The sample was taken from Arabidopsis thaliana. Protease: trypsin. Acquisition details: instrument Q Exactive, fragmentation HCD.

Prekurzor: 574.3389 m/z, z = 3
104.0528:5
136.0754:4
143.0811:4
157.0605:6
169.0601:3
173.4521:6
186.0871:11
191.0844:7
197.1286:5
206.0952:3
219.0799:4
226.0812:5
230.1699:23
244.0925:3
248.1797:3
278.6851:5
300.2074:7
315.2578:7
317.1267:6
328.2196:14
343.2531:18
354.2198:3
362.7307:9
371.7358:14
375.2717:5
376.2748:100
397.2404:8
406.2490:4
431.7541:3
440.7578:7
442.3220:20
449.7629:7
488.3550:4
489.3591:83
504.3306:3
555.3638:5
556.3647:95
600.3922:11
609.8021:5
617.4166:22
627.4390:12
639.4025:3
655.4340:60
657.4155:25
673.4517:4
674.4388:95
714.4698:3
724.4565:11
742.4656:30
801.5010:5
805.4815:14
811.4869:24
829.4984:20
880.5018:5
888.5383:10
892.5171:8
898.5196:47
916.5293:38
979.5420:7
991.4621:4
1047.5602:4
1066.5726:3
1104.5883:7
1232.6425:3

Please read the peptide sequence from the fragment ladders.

Since the precursor at m/z 574.3389 has charge 3+, its neutral mass is 1719.995 Da.

Series: y; read from: C-terminus; start: water plus a proton (19.018):
y1 376.2748: +357.2570 = K(+229.16)
y2 489.3591: +113.0843 = L/I
y3 617.4166: +128.0575 = Q
y4 674.4388: +57.0222 = G
y5 805.4815: +131.0427 = M
y6 892.5171: +87.0356 = S
y7 979.5420: +87.0249 = S
y8 1066.5726: +87.0306 = S
Beyond the last y ion, up to the whole peptide (MH+): 654.43 = an unassigned stretch

The b ladder begins at 1.007 (a proton) and is read from the N-terminus:
b1 343.2531: +342.2458 = L/I with the terminal +229.16
b2 442.3220: +99.0689 = V
b3 556.3647: +114.0427 = N
b4 655.4340: +99.0693 = V
b5 742.4656: +87.0316 = S
b6 829.4984: +87.0328 = S
b7 916.5293: +87.0309 = S
b8 1047.5602: +131.0309 = M
b9 1104.5883: +57.0281 = G
b10 1232.6425: +128.0542 = Q
Step from the final b ion to the whole peptide (MH+ - H2O): 470.35 = possibly K(+229.16) + L/I

The peptide that matches is [TMT6plex]-IVNVSSSMGQLK[TMT6plex], with a calculated mass of 1719.996 Da. The masses do not tell L from I, so that choice is not read from the ladders.

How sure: confident, 99%
Marked peaks:
376.2748: y1
556.3647: b3
674.4388: y4
489.3591: y2
655.4340: b4
898.5196: b7-H2O
916.5293: b7
742.4656: b5
657.4155: y4-NH3
811.4869: b6-H2O
230.1699: tag ion
617.4166: y3
829.4984: b6
442.3220: b2
343.2531: b1
805.4815: y5
627.4390: a4
724.4565: b5-H2O
186.0871: GQ internal
600.3922: y3-NH3
888.5383: a7
892.5171: y6
1104.5883: b9
979.5420: y7
315.2578: a1
191.0844: SM-CO internal
317.1267: MGQ internal
801.5010: a6
104.0528: M immonium
219.0799: SM internal
1047.5602: b8
1066.5726: y8
1232.6425: b10
714.4698: a5